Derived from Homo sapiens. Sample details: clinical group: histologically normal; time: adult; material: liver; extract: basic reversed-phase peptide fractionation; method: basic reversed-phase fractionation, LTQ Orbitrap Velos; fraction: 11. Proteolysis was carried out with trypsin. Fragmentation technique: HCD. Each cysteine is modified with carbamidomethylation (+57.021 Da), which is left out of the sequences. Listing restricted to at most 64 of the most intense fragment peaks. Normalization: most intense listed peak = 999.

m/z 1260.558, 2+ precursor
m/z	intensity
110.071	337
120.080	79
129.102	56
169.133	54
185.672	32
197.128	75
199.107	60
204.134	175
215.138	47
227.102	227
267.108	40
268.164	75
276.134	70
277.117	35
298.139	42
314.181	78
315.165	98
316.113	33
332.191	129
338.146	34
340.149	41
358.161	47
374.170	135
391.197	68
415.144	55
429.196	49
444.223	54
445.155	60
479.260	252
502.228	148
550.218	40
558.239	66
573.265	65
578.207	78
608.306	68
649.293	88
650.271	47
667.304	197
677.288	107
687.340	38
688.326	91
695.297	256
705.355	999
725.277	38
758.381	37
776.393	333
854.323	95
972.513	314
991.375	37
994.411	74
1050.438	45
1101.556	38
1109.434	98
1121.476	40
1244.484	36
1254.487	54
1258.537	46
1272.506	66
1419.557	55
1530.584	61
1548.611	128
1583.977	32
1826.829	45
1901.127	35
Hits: {"EIDAEHPSDDYFEPVAPEFQGK": "99%"}
PTMs: none | Calculated mass: 2519.1129 Da | Explained intensity: 86% | Protein match: ATP-binding cassette sub-family A member 6 (ABCA6, Q8N139) | Position in protein: 454-475 | Neutral mass: 2519.101 Da
Ions assigned: y2+ +GK = 204.134, y3+ +Q = 332.191, y4+ +F = 479.260, y5+ +E = 608.306, y6+ +P = 705.355, y7+ +A = 776.393, y9+ +PV = 972.513, y10+ +E = 1101.556, b3+ +EID = 358.161, b4+ +A = 429.196, b5+ +E = 558.239, b6+ +H = 695.297, b9+ +PSD = 994.411, b10+ +D = 1109.434, b11+ +Y = 1272.506, b12+ +F = 1419.557, b13+ +E = 1548.611, y1-H2O+ = 129.102, y3-H2O+ = 314.181, y3-NH3+ = 315.165, y6-H2O+ = 687.340, y6-NH3+ = 688.326, y7-H2O+ = 758.381, b3-H2O+ = 340.149, b6-H2O+ = 677.288, b11-H2O+ = 1254.487, a2+ = 215.138, a6+ = 667.304, internal-PV-CO = 169.133, internal-PV = 197.128, internal-EP-CO = 199.107, internal-EP = 227.102, internal-EH = 267.108, internal-PVA = 268.164, internal-FQ = 276.134, internal-FE = 277.117, internal-APE = 298.139, internal-DAE = 316.113, internal-AEH = 338.146, internal-FEP = 374.170, internal-PSDD = 415.144, internal-PEFQ = 502.228, internal-PSDDY = 578.207, internal-PSDDYF = 725.277, Imm-H = 110.071, Imm-F = 120.080